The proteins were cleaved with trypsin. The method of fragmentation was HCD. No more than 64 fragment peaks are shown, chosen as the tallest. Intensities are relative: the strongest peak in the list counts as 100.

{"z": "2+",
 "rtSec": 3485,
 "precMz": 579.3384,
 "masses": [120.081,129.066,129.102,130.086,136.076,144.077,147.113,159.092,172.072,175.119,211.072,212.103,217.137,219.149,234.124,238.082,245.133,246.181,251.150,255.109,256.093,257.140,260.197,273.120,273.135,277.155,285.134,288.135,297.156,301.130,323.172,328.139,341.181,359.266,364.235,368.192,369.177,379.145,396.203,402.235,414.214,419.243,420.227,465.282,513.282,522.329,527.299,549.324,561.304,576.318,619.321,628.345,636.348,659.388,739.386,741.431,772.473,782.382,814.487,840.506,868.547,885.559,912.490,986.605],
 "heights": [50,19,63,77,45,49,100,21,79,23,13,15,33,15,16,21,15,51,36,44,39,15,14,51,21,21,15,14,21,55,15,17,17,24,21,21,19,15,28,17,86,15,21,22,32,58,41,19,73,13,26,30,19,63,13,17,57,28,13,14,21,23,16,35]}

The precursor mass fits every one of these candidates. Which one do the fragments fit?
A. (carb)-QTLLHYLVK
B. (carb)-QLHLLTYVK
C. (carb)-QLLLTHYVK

A
Matched ions (b and y): 12 for A, 5 for B and 5 for C.

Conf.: high
Interpreted peaks: y1 147.113, internal LHY 414.214, b1 172.072, y1-17 130.086, y1-18 129.102, y5 659.388, y4 522.329, y6 772.473, internal HY 301.130, b2 273.120, y2 246.181, a1 144.077, immonium Y 136.076, b2-18 255.109, internal LLHY 527.299, b2-17 256.093, internal LH 251.150, y8 986.605, internal HYLV 513.282, b6-17 782.382, b5-17 619.321, y3 359.266, y7 885.559, internal TLLH 465.282, internal LLH 364.235, b3-18 368.192, internal YL 277.155, internal HY-28 273.135, b3-17 369.177, b5 636.348, b7 912.490